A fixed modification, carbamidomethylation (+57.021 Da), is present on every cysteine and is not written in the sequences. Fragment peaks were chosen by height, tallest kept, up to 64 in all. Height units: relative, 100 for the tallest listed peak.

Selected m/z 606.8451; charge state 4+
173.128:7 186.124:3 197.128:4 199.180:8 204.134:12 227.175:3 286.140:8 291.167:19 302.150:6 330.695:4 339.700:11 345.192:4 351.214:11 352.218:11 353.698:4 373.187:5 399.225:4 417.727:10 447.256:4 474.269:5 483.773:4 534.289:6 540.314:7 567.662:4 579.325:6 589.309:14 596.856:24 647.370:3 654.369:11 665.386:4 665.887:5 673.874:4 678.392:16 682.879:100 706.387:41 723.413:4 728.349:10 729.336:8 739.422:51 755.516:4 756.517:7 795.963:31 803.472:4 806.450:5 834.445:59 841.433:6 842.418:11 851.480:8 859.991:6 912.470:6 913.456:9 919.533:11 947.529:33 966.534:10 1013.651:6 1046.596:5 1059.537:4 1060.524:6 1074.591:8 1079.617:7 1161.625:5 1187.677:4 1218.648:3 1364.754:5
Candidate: IRYSSVQLLGDLLYRISGVSGK
Confidence in the match: 99%
Close rivals: n/a
Mods: none
Elemental formula: C109H182N30O32
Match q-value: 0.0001
Protein's organism: Drosophila melanogaster
Observed mass: 2423.351 Da
Stretches of unproven order: I1-V6, G18-V19, G21-K22
Assignments:
- y2, 204.134
- y3, 291.167
- y5, 447.256
- y6, 534.289
- y7, 647.370
- y8, 803.472
- y9, 966.534
- y9 2+, 483.773
- y10, 1079.617
- y10 2+, 540.314
- y11 2+, 596.856
- y12 2+, 654.369
- y13, 1364.754
- y13 2+, 682.879
- y14 2+, 739.422
- y15 2+, 795.963
- y16 2+, 859.991
- b6, 706.387
- b6 2+, 353.698
- b7, 834.445
- b7 2+, 417.727
- b8, 947.529
- b8 2+, 474.269
- y2-H2O, 186.124
- y13-H2O 2+, 673.874
- y16-NH3 2+, 851.480
- b5-H2O, 589.309
- a6, 678.392
- a7, 806.450
- a8, 919.533
- internal-LL-CO, 199.180
- internal-LL, 227.175
- internal-LGD, 286.140
- internal-LLGD, 399.225

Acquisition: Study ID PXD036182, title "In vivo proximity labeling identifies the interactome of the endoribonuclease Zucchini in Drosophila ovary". Taxonomy: Drosophila melanogaster. Proteins were proteolysed with trypsin. Peptides were fragmented with HCD and the spectra were recorded on Orbitrap Eclipse.